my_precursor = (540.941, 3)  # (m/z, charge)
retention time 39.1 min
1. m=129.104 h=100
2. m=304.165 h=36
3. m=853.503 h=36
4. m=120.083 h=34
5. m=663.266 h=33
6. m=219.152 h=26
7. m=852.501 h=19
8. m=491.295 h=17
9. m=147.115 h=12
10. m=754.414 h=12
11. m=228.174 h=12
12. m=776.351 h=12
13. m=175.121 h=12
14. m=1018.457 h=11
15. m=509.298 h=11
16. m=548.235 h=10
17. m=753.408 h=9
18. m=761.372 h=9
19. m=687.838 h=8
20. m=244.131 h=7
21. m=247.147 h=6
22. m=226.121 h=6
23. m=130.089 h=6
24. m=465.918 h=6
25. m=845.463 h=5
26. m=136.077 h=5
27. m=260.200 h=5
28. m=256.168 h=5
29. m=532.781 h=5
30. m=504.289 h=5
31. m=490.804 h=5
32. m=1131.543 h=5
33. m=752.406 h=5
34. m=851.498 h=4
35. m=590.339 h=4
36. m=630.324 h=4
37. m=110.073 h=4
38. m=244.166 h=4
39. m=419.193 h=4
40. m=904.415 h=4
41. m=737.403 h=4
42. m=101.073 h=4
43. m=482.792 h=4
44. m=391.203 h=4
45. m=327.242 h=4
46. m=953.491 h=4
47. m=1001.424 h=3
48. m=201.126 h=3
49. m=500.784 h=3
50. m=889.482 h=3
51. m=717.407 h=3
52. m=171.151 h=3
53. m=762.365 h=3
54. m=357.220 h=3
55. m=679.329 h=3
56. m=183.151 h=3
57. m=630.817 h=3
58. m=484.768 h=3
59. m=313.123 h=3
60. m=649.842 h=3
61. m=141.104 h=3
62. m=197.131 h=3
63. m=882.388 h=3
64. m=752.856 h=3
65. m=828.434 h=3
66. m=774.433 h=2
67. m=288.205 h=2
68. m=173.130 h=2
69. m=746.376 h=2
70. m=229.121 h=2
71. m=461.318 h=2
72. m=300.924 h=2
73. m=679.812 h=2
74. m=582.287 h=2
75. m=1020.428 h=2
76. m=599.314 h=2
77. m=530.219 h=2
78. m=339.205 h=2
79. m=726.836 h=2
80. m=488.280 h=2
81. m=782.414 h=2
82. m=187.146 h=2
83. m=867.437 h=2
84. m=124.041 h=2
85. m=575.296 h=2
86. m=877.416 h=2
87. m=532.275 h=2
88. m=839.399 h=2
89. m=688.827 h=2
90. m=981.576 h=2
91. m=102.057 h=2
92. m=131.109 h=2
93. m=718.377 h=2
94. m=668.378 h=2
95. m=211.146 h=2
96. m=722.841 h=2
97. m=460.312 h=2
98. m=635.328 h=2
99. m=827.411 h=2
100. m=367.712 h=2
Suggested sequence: VFDKINQIDEDER (confident, 99%)
Modifications: none; Formula: C69H109N19O26; Cleavages seen: 12 of 12; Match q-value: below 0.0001; Organism: Leuconostoc gelidum; Order not fixed by the main ion series: none
Assignments: 175.121 y1 | 304.165 y2 | 419.193 y3 | 548.235 y4 | 663.266 y5 | 776.351 y6 | 904.415 y7 | 1018.457 y8 | 1131.543 y9 | 630.324 y10²⁺ | 687.838 y11²⁺ | 761.372 y12²⁺ | 247.147 b2 | 717.407 b6 | 845.463 b7 | 1001.424 y8-NH3 | 679.329 y11-NH3²⁺ | 752.856 y12-NH3²⁺ | 828.434 b7-NH3 | 219.152 a2 | 357.220 internal-DKI | 391.203 internal-FDK | 504.289 internal-FDKI | 101.073 immonium Q | 102.057 immonium E | 120.083 immonium F

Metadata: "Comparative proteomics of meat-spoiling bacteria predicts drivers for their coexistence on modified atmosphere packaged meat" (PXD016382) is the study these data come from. Sample details: material: bacterial cells; medium: meat simulation medium; time: exponential growth phase. Digestion enzyme: trypsin. The instrument in this experiment was Q Exactive HF-X; ions were fragmented by HCD.